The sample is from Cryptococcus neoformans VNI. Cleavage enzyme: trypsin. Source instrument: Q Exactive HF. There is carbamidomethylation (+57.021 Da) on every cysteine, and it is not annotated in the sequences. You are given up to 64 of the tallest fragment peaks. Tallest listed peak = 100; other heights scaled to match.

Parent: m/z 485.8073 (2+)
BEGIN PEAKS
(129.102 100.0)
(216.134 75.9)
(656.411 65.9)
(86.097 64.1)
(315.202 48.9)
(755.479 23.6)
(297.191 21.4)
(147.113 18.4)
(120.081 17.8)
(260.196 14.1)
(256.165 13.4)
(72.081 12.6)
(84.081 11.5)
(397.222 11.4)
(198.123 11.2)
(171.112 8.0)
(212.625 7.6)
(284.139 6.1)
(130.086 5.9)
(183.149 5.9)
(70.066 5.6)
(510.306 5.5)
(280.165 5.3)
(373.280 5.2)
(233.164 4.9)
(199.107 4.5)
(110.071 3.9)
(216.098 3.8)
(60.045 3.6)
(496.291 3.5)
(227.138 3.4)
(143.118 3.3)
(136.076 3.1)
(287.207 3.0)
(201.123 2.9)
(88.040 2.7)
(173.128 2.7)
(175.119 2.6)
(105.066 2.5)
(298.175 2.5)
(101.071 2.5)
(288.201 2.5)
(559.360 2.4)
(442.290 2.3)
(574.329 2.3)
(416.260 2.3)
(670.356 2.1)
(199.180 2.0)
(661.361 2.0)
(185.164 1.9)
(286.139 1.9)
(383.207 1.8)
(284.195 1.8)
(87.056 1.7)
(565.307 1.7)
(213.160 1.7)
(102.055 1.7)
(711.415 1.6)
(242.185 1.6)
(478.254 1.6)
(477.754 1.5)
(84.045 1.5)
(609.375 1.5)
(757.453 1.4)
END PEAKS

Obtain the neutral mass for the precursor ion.
969.600 Da [(m/z − 1.00728) × 2].

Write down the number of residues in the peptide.
8 residues long.

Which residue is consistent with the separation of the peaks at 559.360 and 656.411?
With a residue mass of 97.053, proline (P) matches the gap of 97.051.

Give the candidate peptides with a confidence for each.
SKVPWILK 0.99

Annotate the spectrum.
* 60.045 = a1
* 70.066 = Imm-P
* 72.081 = Imm-V
* 84.081 = Imm-K-NH3
* 86.097 = Imm-L/I
* 129.102 = y1-H2O
* 130.086 = y1-NH3
* 147.113 = y1
* 198.123 = b2-H2O
* 199.107 = b2-NH3
* 216.134 = b2
* 242.185 = y2-H2O
* 260.196 = y2
* 284.139 = int. PW
* 287.207 = a3
* 297.191 = b3-H2O
* 298.175 = b3-NH3
* 315.202 = b3
* 373.280 = y3
* 383.207 = int. VPW
* 397.222 = int. PWI
* 442.290 = y7^2+
* 496.291 = int. VPWI
* 510.306 = int. PWIL
* 559.360 = y4
* 656.411 = y5
* 711.415 = b6
* 755.479 = y6

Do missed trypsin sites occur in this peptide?
1: after K2.

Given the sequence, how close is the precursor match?
By calculation the m/z is 485.8078, which means an error of -1.1 ppm.

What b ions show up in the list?
b2, b3 and b6.